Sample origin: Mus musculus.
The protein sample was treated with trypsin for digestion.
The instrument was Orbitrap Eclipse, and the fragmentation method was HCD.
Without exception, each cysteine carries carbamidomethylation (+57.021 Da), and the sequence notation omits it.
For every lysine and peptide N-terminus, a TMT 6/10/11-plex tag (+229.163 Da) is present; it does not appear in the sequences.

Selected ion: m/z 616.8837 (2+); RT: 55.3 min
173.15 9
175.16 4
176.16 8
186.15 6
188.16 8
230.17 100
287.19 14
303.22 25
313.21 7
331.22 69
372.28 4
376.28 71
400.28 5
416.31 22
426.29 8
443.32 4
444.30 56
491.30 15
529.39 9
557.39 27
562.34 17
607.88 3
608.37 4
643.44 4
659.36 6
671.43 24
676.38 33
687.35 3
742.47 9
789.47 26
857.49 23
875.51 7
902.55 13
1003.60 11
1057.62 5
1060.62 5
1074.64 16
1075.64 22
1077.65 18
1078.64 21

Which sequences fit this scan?
TIINADK
P(correct): 99%
Other possibilities: nothing close

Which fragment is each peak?
230.17 -> intact tag, 303.22 -> a1, 331.22 -> b1, 376.28 -> y1, 416.31 -> a2, 426.29 -> b2-H2O, 444.30 -> b2, 491.30 -> y2, 529.39 -> a3, 557.39 -> b3, 562.34 -> y3, 607.88 -> precursor-H2O++, 608.37 -> precursor-NH3++, 643.44 -> a4, 659.36 -> y4-NH3, 671.43 -> b4, 676.38 -> y4, 742.47 -> b5, 789.47 -> y5, 857.49 -> b6, 902.55 -> y6